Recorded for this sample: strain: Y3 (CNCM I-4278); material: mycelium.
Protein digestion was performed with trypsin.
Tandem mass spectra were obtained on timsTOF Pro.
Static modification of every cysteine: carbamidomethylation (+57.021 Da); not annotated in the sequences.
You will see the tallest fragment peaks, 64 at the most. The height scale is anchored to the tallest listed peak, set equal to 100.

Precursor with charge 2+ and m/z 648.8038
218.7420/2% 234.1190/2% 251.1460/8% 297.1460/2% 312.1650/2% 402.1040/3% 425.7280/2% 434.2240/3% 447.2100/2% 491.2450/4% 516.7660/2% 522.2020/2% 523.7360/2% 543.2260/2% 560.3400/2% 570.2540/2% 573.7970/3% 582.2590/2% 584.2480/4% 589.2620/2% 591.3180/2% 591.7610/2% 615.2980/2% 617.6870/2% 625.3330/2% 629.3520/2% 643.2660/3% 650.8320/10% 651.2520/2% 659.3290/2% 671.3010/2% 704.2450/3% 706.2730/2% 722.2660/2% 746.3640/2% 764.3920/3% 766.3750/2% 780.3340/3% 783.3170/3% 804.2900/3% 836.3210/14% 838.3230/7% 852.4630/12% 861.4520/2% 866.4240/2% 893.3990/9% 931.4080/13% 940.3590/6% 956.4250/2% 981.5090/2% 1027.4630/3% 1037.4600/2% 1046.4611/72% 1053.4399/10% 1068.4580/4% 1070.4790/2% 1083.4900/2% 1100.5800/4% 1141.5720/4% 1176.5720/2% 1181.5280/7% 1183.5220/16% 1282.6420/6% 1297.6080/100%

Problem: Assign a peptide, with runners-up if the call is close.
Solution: LHPIMGDECKP, 99%

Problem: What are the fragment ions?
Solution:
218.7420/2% [?] 234.1190/2% [?] 251.1460/8% [b2] 297.1460/2% [?] 312.1650/2% [?] 402.1040/3% [?] 425.7280/2% [?] 434.2240/3% [?] 447.2100/2% [b8++] 491.2450/4% [?] 516.7660/2% [?] 522.2020/2% [?] 523.7360/2% [y9++] 543.2260/2% [?] 560.3400/2% [?] 570.2540/2% [?] 573.7970/3% [?] 582.2590/2% [b10-H2O++] 584.2480/4% [?] 589.2620/2% [?] 591.3180/2% [?] 591.7610/2% [?] 615.2980/2% [?] 617.6870/2% [?] 625.3330/2% [?] 629.3520/2% [?] 643.2660/3% [?] 650.8320/10% [?] 651.2520/2% [?] 659.3290/2% [?] 671.3010/2% [?] 704.2450/3% [?] 706.2730/2% [?] 722.2660/2% [?] 746.3640/2% [b7-H2O] 764.3920/3% [?] 766.3750/2% [?] 780.3340/3% [?] 783.3170/3% [?] 804.2900/3% [?] 836.3210/14% [y7] 838.3230/7% [?] 852.4630/12% [?] 861.4520/2% [?] 866.4240/2% [?] 893.3990/9% [b8] 931.4080/13% [y8-H2O] 940.3590/6% [?] 956.4250/2% [?] 981.5090/2% [?] 1027.4630/3% [?] 1037.4600/2% [?] 1046.4611/72% [y9] 1053.4399/10% [b9] 1068.4580/4% [?] 1070.4790/2% [?] 1083.4900/2% [?] 1100.5800/4% [?] 1141.5720/4% [?] 1176.5720/2% [?] 1181.5280/7% [b10] 1183.5220/16% [y10] 1282.6420/6% [?] 1297.6080/100% [?]